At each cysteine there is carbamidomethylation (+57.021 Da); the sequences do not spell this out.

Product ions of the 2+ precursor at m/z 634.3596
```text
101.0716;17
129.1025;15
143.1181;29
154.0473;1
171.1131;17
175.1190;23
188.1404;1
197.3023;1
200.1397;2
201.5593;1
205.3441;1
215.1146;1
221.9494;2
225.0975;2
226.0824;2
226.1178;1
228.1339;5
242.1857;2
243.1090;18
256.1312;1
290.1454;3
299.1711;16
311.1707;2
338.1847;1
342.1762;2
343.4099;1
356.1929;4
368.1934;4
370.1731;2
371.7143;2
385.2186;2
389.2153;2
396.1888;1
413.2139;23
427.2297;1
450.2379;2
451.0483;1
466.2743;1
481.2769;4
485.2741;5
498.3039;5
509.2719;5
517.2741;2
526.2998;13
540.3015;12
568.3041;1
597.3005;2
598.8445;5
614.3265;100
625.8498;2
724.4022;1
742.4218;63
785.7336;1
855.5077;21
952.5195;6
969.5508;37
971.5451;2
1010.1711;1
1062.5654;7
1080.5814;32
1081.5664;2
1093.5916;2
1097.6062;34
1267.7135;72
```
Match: AVQNIKPQVDR
Confidence in the match: confident
Elemental formula: C54H94N18O17; Theoretical neutral mass: 1266.7044 Da; Precursor error: +0.2 ppm; Species: Verticillium dahliae; Precursor neutral mass: 1266.705 Da
Ions assigned: {"101.0716": "immonium Q", "143.1181": "a2", "171.1131": "b2", "175.1190": "y1", "200.1397": "internal-VQ-CO", "215.1146": "internal-QN-CO", "226.1178": "internal-PQ", "228.1339": "internal-VQ", "242.1857": "internal-IK", "243.1090": "internal-QN", "290.1454": "y2", "299.1711": "b3", "342.1762": "internal-VQN", "356.1929": "internal-QNI", "371.7143": "y6++", "385.2186": "a4", "389.2153": "y3", "396.1888": "b4-NH3", "413.2139": "b4", "481.2769": "b9-NH3++", "485.2741": "y8++", "498.3039": "a5", "509.2719": "b5-NH3", "517.2741": "y4", "526.2998": "b5", "540.3015": "y9-H2O++", "597.3005": "y5-NH3", "598.8445": "y10++", "614.3265": "y5", "625.8498": "p-NH3++", "742.4218": "y6", "855.5077": "y7", "952.5195": "y8-NH3", "969.5508": "y8", "1080.5814": "y9-NH3", "1093.5916": "b10", "1097.6062": "y9", "1267.7135": "p"}

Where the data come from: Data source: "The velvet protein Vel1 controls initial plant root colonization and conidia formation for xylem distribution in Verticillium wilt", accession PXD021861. Sample source (organism): Verticillium dahliae JR2. Sample conditions: strain: JR2; material: mycelium; medium: potato dextrose medium; time: 72 h growth; extract: GFP-Trap affinity pull-down. Digestion of the proteins employed trypsin. The peptides were measured on Q Exactive HF. The peak lists were processed by MaxQuant, which moves fragments of known charge to their 1+ m/z.